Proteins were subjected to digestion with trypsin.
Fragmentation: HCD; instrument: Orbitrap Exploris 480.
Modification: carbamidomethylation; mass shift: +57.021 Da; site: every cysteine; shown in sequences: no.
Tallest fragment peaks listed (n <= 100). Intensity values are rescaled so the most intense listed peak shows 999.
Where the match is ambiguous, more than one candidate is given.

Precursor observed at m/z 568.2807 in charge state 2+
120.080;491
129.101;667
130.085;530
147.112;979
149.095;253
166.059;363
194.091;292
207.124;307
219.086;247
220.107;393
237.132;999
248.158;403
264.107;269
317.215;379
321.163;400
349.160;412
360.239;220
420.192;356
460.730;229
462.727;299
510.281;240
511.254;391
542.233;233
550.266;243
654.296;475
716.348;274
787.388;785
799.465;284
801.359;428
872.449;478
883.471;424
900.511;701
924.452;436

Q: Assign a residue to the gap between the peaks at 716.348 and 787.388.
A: The gap is 71.040, which matches alanine (A), residue mass 71.037.

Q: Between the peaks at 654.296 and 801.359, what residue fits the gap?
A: A residue mass of 147.068, that of phenylalanine (F), matches the observed gap of 147.063.

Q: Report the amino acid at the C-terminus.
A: It is lysine (K).

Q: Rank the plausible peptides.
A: GGPHAAYFSTK
Estimated confidence: confident

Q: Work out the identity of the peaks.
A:
- 147.112: y1+
- 787.388: y7+
- 129.101: y1-H2O+
- 130.085: y1-NH3+
- 120.080: immonium F
- 654.296: b7+
- 924.452: y8+
- 801.359: b8+
- 349.160: b4+
- 248.158: y2+
- 321.163: a4+
- 511.254: y9++
- 420.192: b5+
- 462.727: y8++
- 194.091: b3-H2O+
- 716.348: y6+

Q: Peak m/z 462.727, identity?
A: m/z 462.727 is assigned as y8++, that is, the last 8 residues (HAAYFSTK), charge 2+.

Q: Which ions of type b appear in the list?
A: b4, b5, b7 and b8.

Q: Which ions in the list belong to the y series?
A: y1, y2, y6, y7, y8 and y9.